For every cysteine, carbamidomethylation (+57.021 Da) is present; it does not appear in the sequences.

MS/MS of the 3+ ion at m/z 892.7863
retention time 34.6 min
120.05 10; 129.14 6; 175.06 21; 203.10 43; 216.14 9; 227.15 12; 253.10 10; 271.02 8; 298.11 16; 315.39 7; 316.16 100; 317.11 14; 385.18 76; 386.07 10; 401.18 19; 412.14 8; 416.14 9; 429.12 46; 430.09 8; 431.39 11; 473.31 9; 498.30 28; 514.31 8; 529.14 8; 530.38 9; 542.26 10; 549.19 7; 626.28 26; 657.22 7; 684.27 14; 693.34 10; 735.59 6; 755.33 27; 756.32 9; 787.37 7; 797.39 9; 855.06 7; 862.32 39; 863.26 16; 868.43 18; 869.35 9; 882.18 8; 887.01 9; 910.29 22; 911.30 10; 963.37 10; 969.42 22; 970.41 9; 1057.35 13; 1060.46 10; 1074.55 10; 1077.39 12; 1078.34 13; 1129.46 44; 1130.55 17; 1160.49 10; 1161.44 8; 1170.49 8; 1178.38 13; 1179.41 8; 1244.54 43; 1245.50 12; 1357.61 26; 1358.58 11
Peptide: DLACHSLIFINTLTNTPTDLNFR 99%
Share of listed intensity explained: 24%; Bond coverage: 11 of 22
Peak annotations:
  120.05 immonium F
  175.06 y1
  529.14 b9 2+
  549.19 y4
  684.27 b6 or b12-H2O 2+
  693.34 b12 2+
  797.39 b7
  862.32 y7
  863.26 y7 isotope
  887.01 parent-H2O 3+
  910.29 b8
  911.30 b8 isotope
  963.37 y8
  1057.35 b9
  1060.46 y9-NH3
  1077.39 y9
  1160.49 y10-H2O
  1170.49 b10
  1178.38 y10
  1179.41 y10 isotope

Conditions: Species in the dataset: Drosophila melanogaster and Homo sapiens. Conditions of this sample: strain: S2. Enzymatic digestion was performed using trypsin. Spectra from Orbitrap Fusion. Fragments were measured at unit resolution, so match them within 0.5 m/z.